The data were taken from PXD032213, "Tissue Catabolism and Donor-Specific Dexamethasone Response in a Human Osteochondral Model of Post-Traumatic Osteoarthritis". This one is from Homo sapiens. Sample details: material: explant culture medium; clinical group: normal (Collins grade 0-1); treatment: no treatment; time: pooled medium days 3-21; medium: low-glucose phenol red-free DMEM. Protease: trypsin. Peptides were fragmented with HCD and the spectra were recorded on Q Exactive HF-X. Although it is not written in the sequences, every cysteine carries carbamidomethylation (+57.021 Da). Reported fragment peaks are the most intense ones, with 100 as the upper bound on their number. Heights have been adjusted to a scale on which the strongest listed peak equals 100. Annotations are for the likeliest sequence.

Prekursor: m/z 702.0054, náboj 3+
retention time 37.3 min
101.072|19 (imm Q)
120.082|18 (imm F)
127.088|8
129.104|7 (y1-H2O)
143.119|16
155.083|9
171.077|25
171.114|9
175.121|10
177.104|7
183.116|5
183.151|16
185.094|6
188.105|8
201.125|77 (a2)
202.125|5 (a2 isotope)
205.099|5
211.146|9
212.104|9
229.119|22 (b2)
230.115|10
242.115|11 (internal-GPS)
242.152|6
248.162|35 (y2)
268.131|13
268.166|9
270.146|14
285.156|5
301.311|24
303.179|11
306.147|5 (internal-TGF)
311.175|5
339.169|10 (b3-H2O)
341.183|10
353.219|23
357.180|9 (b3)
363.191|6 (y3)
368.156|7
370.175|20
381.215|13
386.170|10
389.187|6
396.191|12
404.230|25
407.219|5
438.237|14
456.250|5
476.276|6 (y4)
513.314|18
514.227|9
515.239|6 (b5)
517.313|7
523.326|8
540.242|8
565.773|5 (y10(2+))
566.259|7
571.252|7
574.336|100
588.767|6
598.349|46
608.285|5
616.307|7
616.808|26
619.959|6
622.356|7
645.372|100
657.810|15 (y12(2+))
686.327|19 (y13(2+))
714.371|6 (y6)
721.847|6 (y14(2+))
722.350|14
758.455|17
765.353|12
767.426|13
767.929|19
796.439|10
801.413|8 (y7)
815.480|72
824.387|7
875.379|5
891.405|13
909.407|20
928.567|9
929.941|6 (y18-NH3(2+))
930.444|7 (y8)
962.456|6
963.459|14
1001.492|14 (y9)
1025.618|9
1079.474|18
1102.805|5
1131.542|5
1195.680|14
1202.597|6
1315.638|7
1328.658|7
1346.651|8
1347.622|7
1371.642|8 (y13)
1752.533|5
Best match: DIQTGFAGPSEAESTHLDTK (prob. 0.99)
Formula: C89H138N24O35
Calculated monoisotopic mass: 2102.9756 Da
Mass error: +8.9 ppm
Matched intensity: 23%
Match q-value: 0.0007
Source protein: Matrix extracellular phosphoglycoprotein (MEPE, Q9NQ76)
Location: 280-299
Protein's organism: Homo sapiens
Order not fixed by the main ion series: D1-I2, T4-G5, P9-S10, T15-H16, T19-K20